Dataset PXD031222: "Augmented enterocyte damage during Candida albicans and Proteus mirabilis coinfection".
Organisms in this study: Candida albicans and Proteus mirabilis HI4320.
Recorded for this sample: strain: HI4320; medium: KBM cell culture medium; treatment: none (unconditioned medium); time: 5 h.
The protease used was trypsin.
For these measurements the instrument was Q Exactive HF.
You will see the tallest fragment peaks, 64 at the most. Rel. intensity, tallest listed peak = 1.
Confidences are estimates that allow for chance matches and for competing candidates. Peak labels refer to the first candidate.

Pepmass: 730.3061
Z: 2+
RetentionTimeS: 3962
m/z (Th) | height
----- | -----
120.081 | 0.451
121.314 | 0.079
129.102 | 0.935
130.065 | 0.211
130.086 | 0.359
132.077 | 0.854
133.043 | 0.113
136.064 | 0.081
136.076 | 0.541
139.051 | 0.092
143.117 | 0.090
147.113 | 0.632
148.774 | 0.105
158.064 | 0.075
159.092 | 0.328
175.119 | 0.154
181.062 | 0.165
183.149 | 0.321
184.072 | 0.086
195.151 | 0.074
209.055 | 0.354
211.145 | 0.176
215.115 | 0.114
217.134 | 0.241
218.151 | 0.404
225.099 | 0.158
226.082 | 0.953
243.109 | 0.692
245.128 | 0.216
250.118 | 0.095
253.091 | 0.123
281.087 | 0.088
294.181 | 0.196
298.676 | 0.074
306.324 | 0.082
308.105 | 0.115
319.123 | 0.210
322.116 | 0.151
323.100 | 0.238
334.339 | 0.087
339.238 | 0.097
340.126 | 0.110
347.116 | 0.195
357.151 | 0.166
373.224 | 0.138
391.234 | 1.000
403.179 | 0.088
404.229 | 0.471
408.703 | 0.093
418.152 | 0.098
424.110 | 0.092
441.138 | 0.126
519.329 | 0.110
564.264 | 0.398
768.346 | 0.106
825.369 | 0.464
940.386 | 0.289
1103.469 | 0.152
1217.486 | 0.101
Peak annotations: 147.11 y1 +K, 218.15 y2 +A, 404.23 y3 +W, 564.26 y4 +C(cam), 768.35 y6 +GF, 825.37 y7 +G, 940.39 y8 +D, 1103.47 y9 +Y, 1217.49 y10 +N, 243.11 b2 +NQ, 357.15 b3 +N, 129.10 y1-H2O, 130.09 y1-NH3, 225.10 b2-H2O, 226.08 b2-NH3, 340.13 b3-NH3, 215.12 a2, 308.11 internal FC(cam), 319.12 internal C(cam)W-CO, 347.12 internal C(cam)W, 418.15 internal C(cam)WA, 120.08 imm. F, 133.04 imm. C(cam), 136.08 imm. Y, 159.09 imm. W
Ranked matches:
1) NQNYDGGFC(cam)WAK (prob. 0.99)
Formula: C64H86N18O20S | Monoisotopic mass: 1458.5986 Da | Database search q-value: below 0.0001 | Protein: O antigen biosynthesis protein (PMI3193, B4F149) | Residues: 277-288 | Taxon: Proteus mirabilis | Observed mass: 1458.598 Da | Residues whose order the peaks leave open: N1-Q2, G7-F8